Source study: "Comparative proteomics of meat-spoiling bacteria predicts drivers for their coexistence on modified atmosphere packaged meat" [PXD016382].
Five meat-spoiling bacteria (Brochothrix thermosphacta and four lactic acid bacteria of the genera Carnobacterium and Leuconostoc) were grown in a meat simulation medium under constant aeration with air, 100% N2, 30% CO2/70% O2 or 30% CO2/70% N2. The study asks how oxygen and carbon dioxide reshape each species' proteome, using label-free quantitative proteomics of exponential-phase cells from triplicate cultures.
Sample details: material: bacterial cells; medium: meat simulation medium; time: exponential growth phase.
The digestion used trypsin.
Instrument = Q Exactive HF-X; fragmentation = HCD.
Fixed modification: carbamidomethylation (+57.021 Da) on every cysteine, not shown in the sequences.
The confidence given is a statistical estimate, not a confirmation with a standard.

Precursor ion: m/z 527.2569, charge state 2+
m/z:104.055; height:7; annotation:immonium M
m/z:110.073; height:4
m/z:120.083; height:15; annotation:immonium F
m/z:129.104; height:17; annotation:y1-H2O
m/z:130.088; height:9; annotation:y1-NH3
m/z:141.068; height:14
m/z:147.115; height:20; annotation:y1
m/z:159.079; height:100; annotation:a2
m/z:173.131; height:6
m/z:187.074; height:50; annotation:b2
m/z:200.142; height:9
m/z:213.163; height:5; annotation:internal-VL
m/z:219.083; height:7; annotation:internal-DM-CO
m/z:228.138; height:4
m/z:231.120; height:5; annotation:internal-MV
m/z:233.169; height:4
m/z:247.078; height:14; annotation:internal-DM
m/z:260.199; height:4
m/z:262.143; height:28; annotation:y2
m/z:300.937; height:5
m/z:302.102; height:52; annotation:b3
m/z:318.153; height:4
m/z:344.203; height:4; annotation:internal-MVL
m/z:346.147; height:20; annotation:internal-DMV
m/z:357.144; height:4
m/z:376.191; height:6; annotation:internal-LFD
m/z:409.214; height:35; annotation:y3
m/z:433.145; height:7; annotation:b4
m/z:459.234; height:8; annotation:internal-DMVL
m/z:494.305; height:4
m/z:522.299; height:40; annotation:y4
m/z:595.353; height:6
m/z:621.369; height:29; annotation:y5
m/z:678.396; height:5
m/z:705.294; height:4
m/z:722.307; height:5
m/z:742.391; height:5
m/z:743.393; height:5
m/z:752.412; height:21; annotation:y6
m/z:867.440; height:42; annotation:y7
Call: DADMVLFDK
Confidence in the match: confident
Also possible: -
Formula: C46H72N10O16S
Monoisotopic mass: 1052.4848 Da
Mass error: +13.7 ppm
Matched intensity: 85%
Protein match: N-acetylglucosamine-6-phosphate deacetylase (nagA, A0A2R7ZXS8)
Position in protein: 354-362
Protein's organism: Carnobacterium divergens
Observed mass: 1052.499 Da
Stretches of unproven order: D1-A2
Likely also present: KEDFDSLM(ox)TSFLK (3+), giving y2 260.20, y4 494.31, y5 595.35, b6 722.31, y6 742.39